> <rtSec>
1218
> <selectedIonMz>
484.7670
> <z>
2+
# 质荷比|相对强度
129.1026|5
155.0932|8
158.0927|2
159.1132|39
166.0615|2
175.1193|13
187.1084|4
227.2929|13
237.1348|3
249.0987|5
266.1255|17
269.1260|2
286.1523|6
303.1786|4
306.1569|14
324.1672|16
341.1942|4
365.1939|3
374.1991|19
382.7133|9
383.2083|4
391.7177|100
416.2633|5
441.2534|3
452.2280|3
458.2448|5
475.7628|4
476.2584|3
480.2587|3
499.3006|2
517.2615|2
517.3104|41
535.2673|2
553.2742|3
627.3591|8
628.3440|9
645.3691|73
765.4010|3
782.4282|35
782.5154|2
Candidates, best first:
1. SVHQTIQR, probability 99%
Modifications: none | Elemental formula: C40H69N15O13 | Calculated mass: 967.5199 Da | Mass error: -0.5 ppm | Neutral mass: 967.519 Da
Peak labels: {"y1-17": 158.0927, "a2": 159.1132, "y1": 175.1193, "b2": 187.1084, "internal-VH": 237.1348, "internal-HQ": 266.1255, "y2-17": 286.1523, "y2": 303.1786, "b3-18": 306.1569, "b3": 324.1672, "internal-VHQ": 365.1939, "y6-18^2+": 382.7133, "y6-17^2+": 383.2083, "y6^2+": 391.7177, "y3": 416.2633, "y7^2+": 441.2534, "b4": 452.2280, "precursor-18^2+": 475.7628, "precursor-17^2+": 476.2584, "internal-HQTI": 480.2587, "y4-18": 499.3006, "y4": 517.3104, "b5-18": 535.2673, "b5": 553.2742, "y5-18": 627.3591, "y5-17": 628.3440, "y5": 645.3691, "y6-17": 765.4010, "y6": 782.4282}

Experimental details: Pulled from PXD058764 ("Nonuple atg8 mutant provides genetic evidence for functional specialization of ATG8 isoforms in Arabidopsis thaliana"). Species: Arabidopsis thaliana. Recorded for this sample: strain: Col-0; material: seedlings, 7-day-old; extract: streptavidin pull-down of biotinylated proteins, on-bead trypsin digest. Digestion of the proteins employed trypsin. MS/MS on Orbitrap Exploris 480, fragmentation by HCD.